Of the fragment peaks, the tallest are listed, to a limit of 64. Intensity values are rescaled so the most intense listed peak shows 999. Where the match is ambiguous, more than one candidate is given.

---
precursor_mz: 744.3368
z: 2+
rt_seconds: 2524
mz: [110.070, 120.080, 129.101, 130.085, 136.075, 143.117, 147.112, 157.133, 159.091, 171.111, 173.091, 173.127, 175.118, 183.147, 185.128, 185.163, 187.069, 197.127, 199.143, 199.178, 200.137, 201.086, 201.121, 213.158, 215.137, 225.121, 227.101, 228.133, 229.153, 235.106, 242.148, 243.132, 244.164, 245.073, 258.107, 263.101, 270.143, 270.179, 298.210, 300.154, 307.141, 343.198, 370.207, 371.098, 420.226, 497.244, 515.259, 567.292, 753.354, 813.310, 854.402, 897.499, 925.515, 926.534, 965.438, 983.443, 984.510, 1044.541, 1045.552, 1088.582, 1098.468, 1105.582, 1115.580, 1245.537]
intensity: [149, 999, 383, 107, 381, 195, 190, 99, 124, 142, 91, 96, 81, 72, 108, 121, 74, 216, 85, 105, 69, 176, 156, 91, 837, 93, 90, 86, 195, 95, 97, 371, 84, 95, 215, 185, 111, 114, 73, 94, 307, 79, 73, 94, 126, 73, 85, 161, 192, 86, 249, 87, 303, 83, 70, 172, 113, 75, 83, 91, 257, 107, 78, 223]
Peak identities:
ion	m/z
y1	147.112
y2	307.141
y3	420.226
y4	567.292
y6	753.354
y7	854.402
y8	983.443
y9	1098.468
y10	1245.537
b2	243.132
y1-H2O	129.101
y1-NH3	130.085
y8-H2O	965.438
b2-H2O	225.121
a2	215.137
internal GE	187.069
internal FD-CO	235.106
internal DE	245.073
internal FD	263.101
imm(F)	120.080
Best candidate: ELFDETGEFLC[+57.0215]K
P(correct): 99%
Alternatives: none in contention
Modified residues: carbamidomethylation on C11; Molecular formula: C66H98N14O23S; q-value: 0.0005; Cleavage: one end was not made by the enzyme; Residues whose order the peaks leave open: E1-L2, G7-E8

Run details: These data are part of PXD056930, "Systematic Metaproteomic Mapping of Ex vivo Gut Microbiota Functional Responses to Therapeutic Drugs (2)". The sample: organism: human gut metagenome; material: feces (ex vivo cultured gut microbiota). The protease used was trypsin. The measurements used Orbitrap Exploris 480 as the mass spectrometer and HCD for fragmentation.